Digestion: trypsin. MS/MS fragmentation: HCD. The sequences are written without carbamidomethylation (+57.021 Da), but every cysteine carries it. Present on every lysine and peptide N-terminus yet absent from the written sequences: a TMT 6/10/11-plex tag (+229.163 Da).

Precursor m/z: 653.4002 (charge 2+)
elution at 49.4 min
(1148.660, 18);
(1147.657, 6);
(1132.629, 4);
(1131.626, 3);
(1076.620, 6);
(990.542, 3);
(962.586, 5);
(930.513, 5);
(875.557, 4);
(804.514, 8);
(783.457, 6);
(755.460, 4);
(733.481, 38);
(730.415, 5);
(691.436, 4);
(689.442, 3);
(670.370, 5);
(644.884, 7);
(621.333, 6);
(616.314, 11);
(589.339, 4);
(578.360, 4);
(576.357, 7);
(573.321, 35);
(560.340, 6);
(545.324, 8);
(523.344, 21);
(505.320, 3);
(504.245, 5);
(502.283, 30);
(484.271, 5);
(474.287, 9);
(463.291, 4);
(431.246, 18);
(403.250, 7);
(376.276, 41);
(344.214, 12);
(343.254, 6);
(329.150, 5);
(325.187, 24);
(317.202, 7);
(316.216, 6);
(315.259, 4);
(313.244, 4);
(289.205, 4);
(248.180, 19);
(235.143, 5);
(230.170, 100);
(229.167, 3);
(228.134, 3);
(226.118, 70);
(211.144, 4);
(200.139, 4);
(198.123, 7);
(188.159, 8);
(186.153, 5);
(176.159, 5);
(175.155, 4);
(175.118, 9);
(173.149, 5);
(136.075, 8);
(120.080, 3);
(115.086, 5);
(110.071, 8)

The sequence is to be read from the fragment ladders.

The neutral mass of the precursor (m/z 653.4002, 2+) is 1304.786 Da.

y series from the C-terminal end, starting value H2O + H+ (19.018):
y1 376.276: +357.258 = K(+229.16)
y2 523.344: +147.068 = F
y4 733.481: +210.137 = a gap that may be L/I + P (this step gives no order)
y5 804.514: +71.033 = A
y6 875.557: +71.043 = A
y7 962.586: +87.029 = S
Mass difference, last y ion to MH+: 343.21 = N with the terminal +229.16

The b-ion series, read from the N-terminus, with a start of 1.007 (one proton):
b1 344.214: +343.207 = N with the terminal +229.16
b2 431.246: +87.032 = S
b3 502.283: +71.037 = A
b4 573.321: +71.038 = A
b5 670.370: +97.049 = P
b6 783.457: +113.087 = L/I
From: last b ion; to: whole peptide (MH+ - H2O); difference: 504.33 = a gap that may be F + K(+229.16) (this step gives no order)

Assigned peptide NSAAPIFK, theoretical mass 1304.786 Da. These steps cannot tell L from I.

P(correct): 99%
Labelled peaks:
376.276: y1+
523.344: y2+
733.481: y4+
804.514: y5+
875.557: y6+
962.586: y7+
344.214: b1+
431.246: b2+
502.283: b3+
573.321: b4+
670.370: b5+
783.457: b6+
484.271: b3-H2O+
316.216: a1+
403.250: a2+
474.287: a3+
545.324: a4+
755.460: a6+
644.884: prec-NH3++
120.080: imm(F)
230.170: cleaved tag